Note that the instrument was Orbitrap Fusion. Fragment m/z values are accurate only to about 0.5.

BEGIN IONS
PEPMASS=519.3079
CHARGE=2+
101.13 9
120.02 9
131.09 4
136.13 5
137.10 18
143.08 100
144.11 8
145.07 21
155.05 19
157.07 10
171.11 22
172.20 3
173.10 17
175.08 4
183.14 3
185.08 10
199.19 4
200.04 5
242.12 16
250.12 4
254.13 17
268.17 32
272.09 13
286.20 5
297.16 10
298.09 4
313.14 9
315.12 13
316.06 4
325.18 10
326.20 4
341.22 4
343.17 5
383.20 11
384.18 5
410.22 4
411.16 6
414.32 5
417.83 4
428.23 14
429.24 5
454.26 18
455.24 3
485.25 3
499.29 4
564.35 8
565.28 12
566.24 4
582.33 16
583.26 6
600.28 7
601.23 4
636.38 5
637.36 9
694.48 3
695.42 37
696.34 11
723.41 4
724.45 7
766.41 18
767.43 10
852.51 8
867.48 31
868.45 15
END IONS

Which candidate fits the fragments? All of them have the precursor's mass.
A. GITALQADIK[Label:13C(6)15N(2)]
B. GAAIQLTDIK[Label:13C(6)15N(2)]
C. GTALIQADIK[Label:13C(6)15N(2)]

A
Matching b and y ions: 12 for A, 6 for B and 7 for C.

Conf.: near certain, 99%
Peak annotations:
a2+: 143.08
y6+: 695.42
y2+: 268.17
y8+: 867.48
b2+: 171.11
y1+: 155.05
y1-H2O+: 137.10
y4+: 454.26
y7+: 766.41
b3-H2O+: 254.13
y5+: 582.33
y8+ isotope: 868.45
a5+: 428.23
b3+: 272.09
a4+: 315.12
y5-NH3+: 565.28
y3+: 383.20
y6+ isotope: 696.34
b4-H2O+: 325.18
y7+ isotope: 767.43
b7-H2O+: 637.36
y5+ isotope: 583.26
b4+: 343.17
y2-H2O+: 250.12
y4+ isotope: 455.24